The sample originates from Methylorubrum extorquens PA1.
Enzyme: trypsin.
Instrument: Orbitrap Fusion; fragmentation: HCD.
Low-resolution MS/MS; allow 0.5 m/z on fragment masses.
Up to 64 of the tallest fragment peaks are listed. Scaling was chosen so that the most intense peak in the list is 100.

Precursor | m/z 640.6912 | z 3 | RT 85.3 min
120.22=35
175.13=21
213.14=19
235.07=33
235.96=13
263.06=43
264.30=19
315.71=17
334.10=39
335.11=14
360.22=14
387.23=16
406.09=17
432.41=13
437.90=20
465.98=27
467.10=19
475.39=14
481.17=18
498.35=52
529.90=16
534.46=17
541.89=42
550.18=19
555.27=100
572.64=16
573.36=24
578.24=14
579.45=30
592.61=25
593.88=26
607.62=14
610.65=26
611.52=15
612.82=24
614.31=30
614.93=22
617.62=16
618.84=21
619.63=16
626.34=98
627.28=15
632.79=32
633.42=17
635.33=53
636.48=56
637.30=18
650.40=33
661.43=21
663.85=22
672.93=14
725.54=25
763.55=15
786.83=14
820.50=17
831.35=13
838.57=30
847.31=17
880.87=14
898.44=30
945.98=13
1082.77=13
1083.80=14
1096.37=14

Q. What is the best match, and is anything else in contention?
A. YVAVPGDPVIAIVAGPPER [very strong, 99%]

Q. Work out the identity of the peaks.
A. 175.13 = y1 | 235.07 = a2 | 263.06 = b2 | 334.10 = b3 | 481.17 = y4-NH3 | 498.35 = y4 | 541.89 = b11²⁺ | 555.27 = y5 | 626.34 = y6 | 627.28 = y6 isotope | 725.54 = y7 | 820.50 = y8-H2O or y17-H2O²⁺ | 838.57 = y8 | 898.44 = b9 | 1082.77 = b11

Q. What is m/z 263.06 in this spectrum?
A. That's b2 at m/z 263.06, in other words the first 2 residues (YV), charge 1+.

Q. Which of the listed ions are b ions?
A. b2, b3, b9 and b11.